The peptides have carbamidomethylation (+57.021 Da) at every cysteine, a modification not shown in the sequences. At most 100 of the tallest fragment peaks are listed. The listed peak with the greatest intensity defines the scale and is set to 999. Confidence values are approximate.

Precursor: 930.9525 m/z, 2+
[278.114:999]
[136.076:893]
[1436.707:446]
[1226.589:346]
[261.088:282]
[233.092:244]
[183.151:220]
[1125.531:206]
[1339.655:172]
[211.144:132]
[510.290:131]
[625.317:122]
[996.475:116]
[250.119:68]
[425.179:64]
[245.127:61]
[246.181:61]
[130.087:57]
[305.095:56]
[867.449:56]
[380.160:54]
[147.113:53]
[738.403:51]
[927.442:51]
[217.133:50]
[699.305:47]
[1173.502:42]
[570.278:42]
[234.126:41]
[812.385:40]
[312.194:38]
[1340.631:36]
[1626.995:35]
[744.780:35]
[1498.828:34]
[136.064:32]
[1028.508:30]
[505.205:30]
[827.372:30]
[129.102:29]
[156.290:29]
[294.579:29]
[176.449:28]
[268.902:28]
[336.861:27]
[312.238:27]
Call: YNFPLTEEELDTYVK (99%)
Molecular formula: C86H125N17O29
Calculated monoisotopic mass: 1859.8829 Da
Mass error: +4.0 ppm
Explained intensity: 83%
Bond coverage: 12 of 14
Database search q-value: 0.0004
Protein match: Uncharacterized protein (SMACR_02584, A0A8S8ZY91)
Species: Sordaria macrospora
Precursor neutral mass: 1859.890 Da
Interpreted peaks: 129.102 (y1-H2O), 130.087 (y1-NH3), 136.076 (Y immonium), 147.113 (y1), 183.151 (int PL-CO), 211.144 (int PL), 217.133 (int FP-CO), 245.127 (int FP), 246.181 (y2), 250.119 (a2), 261.088 (b2-NH3), 278.114 (b2), 312.194 (int PLT), 425.179 (b3), 505.205 (b4-NH3), 510.290 (y4), 570.278 (int PLTEE), 625.317 (y5), 738.403 (y6), 867.449 (y7), 996.475 (y8), 1125.531 (y9), 1226.589 (y10), 1339.655 (y11), 1436.707 (y12)

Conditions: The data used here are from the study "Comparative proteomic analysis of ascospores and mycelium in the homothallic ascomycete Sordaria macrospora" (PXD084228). organism=Sordaria macrospora. Sample details: genotype: wild type; medium: SWG medium. Enzymatic digestion was performed using trypsin. The instrument in this experiment was Q Exactive HF; ions were fragmented by HCD.